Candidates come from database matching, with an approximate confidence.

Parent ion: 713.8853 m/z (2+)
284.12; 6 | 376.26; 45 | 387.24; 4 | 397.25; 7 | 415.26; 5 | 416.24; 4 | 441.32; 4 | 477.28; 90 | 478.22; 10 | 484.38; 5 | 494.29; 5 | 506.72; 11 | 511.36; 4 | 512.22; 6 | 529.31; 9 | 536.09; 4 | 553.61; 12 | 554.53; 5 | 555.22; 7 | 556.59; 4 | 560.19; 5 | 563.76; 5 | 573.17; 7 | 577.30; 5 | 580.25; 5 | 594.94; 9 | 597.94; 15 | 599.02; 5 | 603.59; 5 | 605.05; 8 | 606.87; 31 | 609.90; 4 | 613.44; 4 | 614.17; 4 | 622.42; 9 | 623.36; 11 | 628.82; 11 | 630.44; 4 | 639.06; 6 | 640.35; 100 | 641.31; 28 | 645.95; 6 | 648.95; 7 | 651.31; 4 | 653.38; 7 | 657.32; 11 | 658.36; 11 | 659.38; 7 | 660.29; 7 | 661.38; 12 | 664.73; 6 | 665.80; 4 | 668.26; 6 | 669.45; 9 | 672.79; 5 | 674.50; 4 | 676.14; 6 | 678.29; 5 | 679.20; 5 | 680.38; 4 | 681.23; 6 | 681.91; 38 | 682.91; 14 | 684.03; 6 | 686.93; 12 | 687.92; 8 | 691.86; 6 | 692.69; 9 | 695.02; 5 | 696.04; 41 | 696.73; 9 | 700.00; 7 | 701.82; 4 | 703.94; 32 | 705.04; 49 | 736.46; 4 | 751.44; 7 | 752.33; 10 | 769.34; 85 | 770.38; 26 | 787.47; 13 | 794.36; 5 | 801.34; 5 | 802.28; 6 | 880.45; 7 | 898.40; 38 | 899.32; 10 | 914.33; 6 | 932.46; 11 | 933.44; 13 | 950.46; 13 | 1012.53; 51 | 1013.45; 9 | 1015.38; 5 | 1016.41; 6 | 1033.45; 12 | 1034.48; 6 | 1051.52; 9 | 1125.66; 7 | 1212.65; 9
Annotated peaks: 284.12 b3-H2O, 376.26 y1, 387.24 a4, 397.25 b4-H2O, 415.26 b4, 477.28 y2, 478.22 y2 isotope, 506.72 y6++, 511.36 b5-H2O, 512.22 b5-NH3, 529.31 b5, 597.94 y8-H2O++, 606.87 y8++, 622.42 y3-H2O, 623.36 y3-NH3, 640.35 y3, 657.32 y9++, 658.36 b6, 705.04 precursor-H2O++, 751.44 y4-H2O, 752.33 y4-NH3, 769.34 y4, 787.47 b7, 880.45 y5-H2O, 898.40 y5, 899.32 y5 isotope, 932.46 b8-H2O, 933.44 b8-NH3, 950.46 b8, 1012.53 y6, 1013.45 y6 isotope, 1033.45 b9-H2O, 1051.52 b9, 1125.66 y7, 1212.65 y8
Best candidate: LTSLNEEYTK[TMT6plex] (confidence 0.99)
PTMs: a TMT 6/10/11-plex tag on K10 | Error: +0.4 ppm | Explained intensity: 58% | Bond coverage: 9 of 9 | Protein: DNA mismatch repair protein Msh2 (MSH2, P43246) | Residues: 556-565 | Taxon: Homo sapiens | Neutral mass: 1425.756 Da

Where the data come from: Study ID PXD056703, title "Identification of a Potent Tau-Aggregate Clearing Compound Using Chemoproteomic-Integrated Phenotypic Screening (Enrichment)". The origin of the sample is Homo sapiens. Conditions of this sample: strain: SH-SY5Y; material: cell lysate; extract: streptavidin enrichment of probe-labelled proteins. Enzymatic digestion was performed using trypsin. Fragment spectra were generated by CID and measured on Orbitrap Fusion Lumos. Fragment tolerance: 0.5 m/z.